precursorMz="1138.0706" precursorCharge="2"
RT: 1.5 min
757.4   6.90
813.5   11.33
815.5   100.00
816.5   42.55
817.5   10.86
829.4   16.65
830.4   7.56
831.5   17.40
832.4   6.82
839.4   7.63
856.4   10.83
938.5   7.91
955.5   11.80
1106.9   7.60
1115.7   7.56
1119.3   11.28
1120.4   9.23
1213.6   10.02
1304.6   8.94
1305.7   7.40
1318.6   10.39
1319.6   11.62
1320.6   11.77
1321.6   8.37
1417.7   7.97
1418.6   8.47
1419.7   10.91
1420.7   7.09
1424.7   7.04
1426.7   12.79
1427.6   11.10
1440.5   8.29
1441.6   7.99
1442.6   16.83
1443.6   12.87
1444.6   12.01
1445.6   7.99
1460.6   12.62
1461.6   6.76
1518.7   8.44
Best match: NSVIDEVVVC(+57.02)DTIP(+15.99)LTDEIK, outside chance, 30%
Peak identities: 757.4 b7, 831.5 y7, 832.4 y7 13C, 839.4 b8-NH3, 856.4 b8, 938.5 b9-NH3, 955.5 b9, 1115.7 b10, 1213.6 b11-NH3, 1320.6 y11, 1321.6 y11 13C, 1419.7 y12, 1420.7 y12 13C, 1426.7 b13-H2O, 1518.7 y13

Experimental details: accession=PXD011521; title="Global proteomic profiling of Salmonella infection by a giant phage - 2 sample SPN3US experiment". The peptides result from digestion with trypsin. The data come from LTQ Orbitrap Velos. Expect fragment mass errors of up to 0.5 m/z.